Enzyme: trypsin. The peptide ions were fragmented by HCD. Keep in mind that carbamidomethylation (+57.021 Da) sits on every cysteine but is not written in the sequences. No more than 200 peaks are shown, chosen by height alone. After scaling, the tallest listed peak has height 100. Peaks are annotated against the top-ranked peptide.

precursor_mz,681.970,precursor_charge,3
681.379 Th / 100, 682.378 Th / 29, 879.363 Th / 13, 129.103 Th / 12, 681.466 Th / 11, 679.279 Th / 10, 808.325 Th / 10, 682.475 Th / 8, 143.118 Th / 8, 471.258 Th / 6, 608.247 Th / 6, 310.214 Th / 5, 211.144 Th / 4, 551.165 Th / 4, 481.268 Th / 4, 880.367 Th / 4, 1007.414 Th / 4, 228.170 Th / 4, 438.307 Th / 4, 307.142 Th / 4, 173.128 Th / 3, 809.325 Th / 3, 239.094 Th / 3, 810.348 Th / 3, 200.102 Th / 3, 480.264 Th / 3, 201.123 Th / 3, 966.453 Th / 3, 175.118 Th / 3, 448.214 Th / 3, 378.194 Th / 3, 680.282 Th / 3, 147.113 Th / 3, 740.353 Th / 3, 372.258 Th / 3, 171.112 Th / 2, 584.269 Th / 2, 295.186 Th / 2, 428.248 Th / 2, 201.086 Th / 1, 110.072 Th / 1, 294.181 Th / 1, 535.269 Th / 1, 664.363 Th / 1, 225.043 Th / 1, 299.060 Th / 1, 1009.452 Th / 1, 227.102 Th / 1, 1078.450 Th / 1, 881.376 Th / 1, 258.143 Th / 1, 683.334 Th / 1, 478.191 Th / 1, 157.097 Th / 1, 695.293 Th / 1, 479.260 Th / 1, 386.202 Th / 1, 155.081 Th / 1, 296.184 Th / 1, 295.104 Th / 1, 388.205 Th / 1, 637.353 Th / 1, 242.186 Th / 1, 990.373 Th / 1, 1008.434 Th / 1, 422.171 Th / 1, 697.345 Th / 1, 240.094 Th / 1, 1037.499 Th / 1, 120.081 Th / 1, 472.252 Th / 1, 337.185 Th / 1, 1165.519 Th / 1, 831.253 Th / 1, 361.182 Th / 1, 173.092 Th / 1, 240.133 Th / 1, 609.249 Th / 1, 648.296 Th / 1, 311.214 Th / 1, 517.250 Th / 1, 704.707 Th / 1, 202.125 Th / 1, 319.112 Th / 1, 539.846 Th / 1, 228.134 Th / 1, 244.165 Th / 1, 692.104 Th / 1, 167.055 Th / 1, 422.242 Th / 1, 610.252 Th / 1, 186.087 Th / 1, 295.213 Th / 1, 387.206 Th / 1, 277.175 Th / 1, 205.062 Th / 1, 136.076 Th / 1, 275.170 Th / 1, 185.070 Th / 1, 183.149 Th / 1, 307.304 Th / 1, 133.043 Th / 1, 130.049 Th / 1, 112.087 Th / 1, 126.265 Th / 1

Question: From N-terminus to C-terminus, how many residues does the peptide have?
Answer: Residue count: 19.

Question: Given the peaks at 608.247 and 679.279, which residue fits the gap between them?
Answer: The gap comes to 71.032. The residue that fits is alanine (A), residue mass 71.037.

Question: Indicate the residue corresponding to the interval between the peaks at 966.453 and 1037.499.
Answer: The gap is 71.046, which matches alanine (A), residue mass 71.037.

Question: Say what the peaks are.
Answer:
175.118	y1 +R
361.182	y3 +GE
448.214	y4 +S
608.247	y5 +C
679.279	y6 +A
808.325	y7 +E
879.363	y8 +A
1007.414	y9 +Q
1078.450	y10 +A
157.097	b1 +(+43.01)-I
471.258	b4 +KAD
740.353	b7 +PDG
966.453	b9 +PE
1037.499	b10 +A
129.103	a1
112.087	R-NH3 immonium
133.043	C(cam) immonium
609.249	y5 M+1
680.282	y6 M+1
809.325	y7 M+1
880.367	y8 M+1
881.376	y8 M+2

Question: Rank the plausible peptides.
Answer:
#1 (+43.01)-IKADPDGPEAQAEACSGER (high, 90%)